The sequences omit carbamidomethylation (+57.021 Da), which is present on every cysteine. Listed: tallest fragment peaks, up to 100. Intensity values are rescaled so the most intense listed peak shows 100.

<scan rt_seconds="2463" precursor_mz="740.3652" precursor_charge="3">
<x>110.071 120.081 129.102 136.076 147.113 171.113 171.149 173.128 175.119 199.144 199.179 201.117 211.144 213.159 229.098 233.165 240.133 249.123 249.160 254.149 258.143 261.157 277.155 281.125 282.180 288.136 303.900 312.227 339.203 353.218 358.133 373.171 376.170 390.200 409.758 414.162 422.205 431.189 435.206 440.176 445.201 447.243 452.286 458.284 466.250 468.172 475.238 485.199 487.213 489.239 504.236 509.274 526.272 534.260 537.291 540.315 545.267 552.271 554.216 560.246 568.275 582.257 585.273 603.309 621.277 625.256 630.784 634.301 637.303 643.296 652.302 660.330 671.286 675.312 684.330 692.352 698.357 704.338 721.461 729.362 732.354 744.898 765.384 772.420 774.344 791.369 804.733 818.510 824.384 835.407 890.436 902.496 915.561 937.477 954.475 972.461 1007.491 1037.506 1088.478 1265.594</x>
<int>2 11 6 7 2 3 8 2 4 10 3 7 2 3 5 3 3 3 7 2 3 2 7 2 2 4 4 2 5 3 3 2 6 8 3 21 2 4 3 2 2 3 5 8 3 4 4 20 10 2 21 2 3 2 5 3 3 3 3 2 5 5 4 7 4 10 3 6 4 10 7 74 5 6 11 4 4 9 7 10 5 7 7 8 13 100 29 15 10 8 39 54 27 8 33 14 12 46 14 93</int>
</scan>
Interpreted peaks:
147.113 → y1 +K
390.200 → y3 +NE
504.236 → y4 +N
603.309 → y5 +V
660.330 → y6 +G
791.369 → y7 +M
890.436 → y8 +V
1037.506 → y9 +F
1265.594 → y11 +PM
199.144 → b2 +VV
312.227 → b3 +I
954.475 → b10
129.102 → y1-H2O
258.143 → y2-H2O
373.171 → y3-NH3
487.213 → y4-NH3
643.296 → y6-NH3
774.344 → y7-NH3
452.286 → b5-H2O
171.149 → a2
213.159 → VI internal
229.098 → PM internal
288.136 → VMG internal
358.133 → NNE internal
376.170 → PMF internal
414.162 → PSND internal
435.206 → FVMG internal
475.238 → PMFV internal
485.199 → PSNDA internal
120.081 → immonium F
Top hit: VVISAPSNDAPMFVMGVNNEK (prob. 0.99)
Monoisotopic mass: 2218.0762 Da
Backbone bonds with an ion: 11 of 20
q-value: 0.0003
Order not shown by the fragments: S4-A10, P11-M12, N19-E20

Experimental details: The sample is from Polytomella sp. SAG 198.80. Experimental condition: strain: SAG 198.80; material: cells; medium: HBP medium with butyrate (1 gC/L); time: exponential growth phase. Protein cleavage by trypsin. The measurements were made on Q Exactive HF.